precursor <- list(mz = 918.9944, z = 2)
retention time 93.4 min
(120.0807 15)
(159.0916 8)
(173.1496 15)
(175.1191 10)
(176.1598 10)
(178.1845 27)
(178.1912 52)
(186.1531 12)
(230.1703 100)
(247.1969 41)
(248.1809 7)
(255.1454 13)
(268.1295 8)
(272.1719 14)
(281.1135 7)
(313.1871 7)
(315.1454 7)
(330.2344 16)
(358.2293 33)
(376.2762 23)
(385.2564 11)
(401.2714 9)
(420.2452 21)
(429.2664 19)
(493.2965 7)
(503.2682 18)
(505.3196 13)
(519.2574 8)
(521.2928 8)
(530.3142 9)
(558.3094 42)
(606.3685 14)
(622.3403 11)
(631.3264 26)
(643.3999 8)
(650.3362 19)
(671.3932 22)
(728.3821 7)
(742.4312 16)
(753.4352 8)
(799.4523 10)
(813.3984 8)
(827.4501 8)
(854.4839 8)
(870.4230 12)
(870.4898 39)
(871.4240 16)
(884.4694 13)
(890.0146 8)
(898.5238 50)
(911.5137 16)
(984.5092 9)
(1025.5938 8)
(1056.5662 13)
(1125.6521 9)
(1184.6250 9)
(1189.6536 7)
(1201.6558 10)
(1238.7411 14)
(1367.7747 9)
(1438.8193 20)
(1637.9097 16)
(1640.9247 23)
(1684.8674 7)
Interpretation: [TMT6plex]-W[Trp->Kynurenin]TEYGLTFTEK[TMT6plex]
Certainty: probable
Calculated mass: 1835.9711 Da | Mass error: +1.7 ppm | Intensity explained: 26% | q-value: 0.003 | Organism: Homo sapiens
What each peak is: 230.1703 cleaved tag, 376.2762 y(1), 420.2452 b(1), 650.3362 b(3), 120.0807 immonium F, 606.3685 y(3), 505.3196 y(2), 870.4230 b(5), 622.3403 a(3), 521.2928 b(2), 159.0916 immonium W, 813.3984 b(4), 753.4352 y(4), 854.4839 y(5), 493.2965 a(2)

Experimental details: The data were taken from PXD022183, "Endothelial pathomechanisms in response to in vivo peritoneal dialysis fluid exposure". Species sampled: Homo sapiens. Protease for the digest: trypsin. The instrument in this experiment was Q Exactive; ions were fragmented by HCD.